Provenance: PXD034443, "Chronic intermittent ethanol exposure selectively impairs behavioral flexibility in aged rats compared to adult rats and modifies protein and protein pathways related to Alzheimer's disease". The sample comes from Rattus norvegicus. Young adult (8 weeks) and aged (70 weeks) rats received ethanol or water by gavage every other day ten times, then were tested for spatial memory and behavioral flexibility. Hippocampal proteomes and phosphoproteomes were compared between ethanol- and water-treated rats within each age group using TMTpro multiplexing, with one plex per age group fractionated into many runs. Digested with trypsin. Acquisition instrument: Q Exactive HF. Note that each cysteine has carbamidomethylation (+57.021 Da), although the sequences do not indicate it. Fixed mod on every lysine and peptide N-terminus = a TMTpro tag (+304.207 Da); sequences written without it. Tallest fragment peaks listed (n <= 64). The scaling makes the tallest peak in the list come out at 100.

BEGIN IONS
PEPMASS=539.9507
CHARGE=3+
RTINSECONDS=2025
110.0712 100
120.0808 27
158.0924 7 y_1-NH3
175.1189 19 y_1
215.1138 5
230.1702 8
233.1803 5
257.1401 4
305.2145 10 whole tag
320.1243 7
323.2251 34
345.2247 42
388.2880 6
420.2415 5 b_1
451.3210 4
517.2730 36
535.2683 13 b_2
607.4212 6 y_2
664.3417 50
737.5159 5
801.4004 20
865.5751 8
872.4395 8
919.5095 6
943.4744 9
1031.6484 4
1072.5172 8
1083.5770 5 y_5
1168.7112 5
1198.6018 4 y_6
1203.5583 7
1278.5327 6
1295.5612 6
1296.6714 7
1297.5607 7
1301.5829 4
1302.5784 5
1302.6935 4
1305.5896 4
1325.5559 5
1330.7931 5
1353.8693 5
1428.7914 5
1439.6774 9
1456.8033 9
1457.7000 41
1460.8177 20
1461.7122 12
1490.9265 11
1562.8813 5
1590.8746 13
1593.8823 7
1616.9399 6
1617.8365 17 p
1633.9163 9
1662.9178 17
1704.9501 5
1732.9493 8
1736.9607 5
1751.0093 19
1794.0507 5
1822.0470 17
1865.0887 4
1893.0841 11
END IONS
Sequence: DDW[Dioxidation]EEKR (0.40)
Observed mass: 1616.830 Da